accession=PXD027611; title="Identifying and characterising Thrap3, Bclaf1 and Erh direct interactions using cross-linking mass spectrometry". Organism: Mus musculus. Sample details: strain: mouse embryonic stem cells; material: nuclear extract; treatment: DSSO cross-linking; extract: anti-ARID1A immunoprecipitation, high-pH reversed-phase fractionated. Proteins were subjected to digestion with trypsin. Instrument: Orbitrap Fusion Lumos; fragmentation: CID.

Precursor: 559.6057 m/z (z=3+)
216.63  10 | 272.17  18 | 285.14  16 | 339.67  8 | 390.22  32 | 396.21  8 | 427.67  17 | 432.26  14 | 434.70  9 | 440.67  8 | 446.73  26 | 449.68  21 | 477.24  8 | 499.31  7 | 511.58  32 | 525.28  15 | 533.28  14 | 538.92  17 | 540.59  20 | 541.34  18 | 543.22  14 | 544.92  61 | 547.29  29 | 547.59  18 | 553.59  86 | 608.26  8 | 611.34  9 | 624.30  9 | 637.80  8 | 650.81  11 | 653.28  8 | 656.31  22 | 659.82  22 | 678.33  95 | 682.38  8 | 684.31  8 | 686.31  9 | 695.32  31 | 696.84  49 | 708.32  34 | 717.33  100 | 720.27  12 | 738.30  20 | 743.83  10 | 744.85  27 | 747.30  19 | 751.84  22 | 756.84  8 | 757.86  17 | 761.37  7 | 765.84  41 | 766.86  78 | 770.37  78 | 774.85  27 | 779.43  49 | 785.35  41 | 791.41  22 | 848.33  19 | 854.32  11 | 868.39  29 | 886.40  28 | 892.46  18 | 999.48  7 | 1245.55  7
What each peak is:
432.26,y3
216.63,y3²⁺
547.29,y4
678.33,y5
339.67,y5²⁺
791.41,y6
396.21,y6²⁺
892.46,y7
446.73,y7²⁺
696.84,y11²⁺
770.37,y12²⁺
285.14,b2
543.22,b4
656.31,b5
785.35,b6
886.40,b7
999.48,b8
1245.55,b10
765.84,b12²⁺
761.37,y12-H2O²⁺
868.39,b7-H2O
434.70,b7-H2O²⁺
Candidate sequences: {"HFEELETIMDREK": "99%"}
Monoisotopic mass: 1675.7876 Da
Intensity explained: 37%
Bonds covered: 10 of 12
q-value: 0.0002
Protein's organism: Mus musculus